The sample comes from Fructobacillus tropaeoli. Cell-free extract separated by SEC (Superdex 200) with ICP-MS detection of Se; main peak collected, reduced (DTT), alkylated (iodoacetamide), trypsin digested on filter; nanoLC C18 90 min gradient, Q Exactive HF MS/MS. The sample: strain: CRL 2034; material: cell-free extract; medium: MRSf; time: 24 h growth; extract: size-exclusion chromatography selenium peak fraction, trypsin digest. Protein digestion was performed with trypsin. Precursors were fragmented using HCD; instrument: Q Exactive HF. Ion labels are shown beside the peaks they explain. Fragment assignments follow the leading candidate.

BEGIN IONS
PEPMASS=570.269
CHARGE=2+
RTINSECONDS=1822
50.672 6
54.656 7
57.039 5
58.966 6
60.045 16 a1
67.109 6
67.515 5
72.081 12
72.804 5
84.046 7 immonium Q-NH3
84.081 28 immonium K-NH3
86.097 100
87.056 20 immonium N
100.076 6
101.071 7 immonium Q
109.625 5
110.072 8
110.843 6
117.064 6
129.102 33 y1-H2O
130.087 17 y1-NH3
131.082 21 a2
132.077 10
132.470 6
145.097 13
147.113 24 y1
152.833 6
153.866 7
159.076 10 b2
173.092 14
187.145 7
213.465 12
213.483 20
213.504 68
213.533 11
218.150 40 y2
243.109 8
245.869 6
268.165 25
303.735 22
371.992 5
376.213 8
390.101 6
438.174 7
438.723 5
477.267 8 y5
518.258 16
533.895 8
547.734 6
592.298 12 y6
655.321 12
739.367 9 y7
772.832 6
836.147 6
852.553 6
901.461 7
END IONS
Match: SANQFDTGTAK, 0.99
Modified residues: none
Explained intensity: 33%
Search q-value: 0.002
Source protein: Dipeptide/oligopeptide/nickel ABC transporter permease (FTRO_0080160, A0A3F3H2W5)
Location: 68-78
Measured neutral mass: 1138.523 Da
Termini: one end was not made by the enzyme
Residues the ladder does not order: S1-A2, N3-Q4, T7-T9